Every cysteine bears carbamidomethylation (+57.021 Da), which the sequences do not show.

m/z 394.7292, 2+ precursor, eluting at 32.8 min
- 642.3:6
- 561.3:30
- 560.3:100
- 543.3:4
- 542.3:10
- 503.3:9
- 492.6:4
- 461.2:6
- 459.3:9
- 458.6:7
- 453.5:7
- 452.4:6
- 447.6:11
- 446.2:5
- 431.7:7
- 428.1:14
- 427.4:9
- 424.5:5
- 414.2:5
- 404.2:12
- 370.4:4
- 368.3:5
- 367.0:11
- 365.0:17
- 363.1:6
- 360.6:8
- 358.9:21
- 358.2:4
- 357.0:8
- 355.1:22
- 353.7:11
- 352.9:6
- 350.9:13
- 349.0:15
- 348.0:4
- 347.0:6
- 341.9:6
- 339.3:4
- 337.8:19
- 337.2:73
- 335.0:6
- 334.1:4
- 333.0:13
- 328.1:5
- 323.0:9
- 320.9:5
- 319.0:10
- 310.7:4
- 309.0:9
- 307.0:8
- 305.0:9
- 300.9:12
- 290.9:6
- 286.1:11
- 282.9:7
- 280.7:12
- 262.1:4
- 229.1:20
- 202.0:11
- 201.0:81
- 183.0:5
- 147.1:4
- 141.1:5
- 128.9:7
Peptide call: DLGVKEK
Assignment confidence: 99%
Next best: nothing close
Calculated monoisotopic mass: 787.4440 Da
Bond coverage: 5 of 6
Source protein: Alcohol dehydrogenase 4 (adh4, Q09669)
Protein positions: 381-387
Order taken from the database: K5-E6
What each peak is:
  147.1 y(1)
  201.0 a(2)
  229.1 b(2)
  280.7 y(5) 2+
  286.1 b(3)
  337.2 y(6) 2+
  404.2 y(3)
  503.3 y(4)
  542.3 y(5)-H2O
  560.3 y(5)
  561.3 y(5) 13C
  642.3 b(6)

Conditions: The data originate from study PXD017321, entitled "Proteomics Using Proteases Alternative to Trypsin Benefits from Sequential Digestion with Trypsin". The origin of the sample is Schizosaccharomyces pombe OY26. Conditions of this sample: strain: oy26; material: whole cell lysate; extract: in-gel digest with AspN. Proteolysis was carried out with Asp-N. Instrument and fragmentation method: LTQ Orbitrap Elite, CID. Fragment m/z values are accurate only to about 0.5.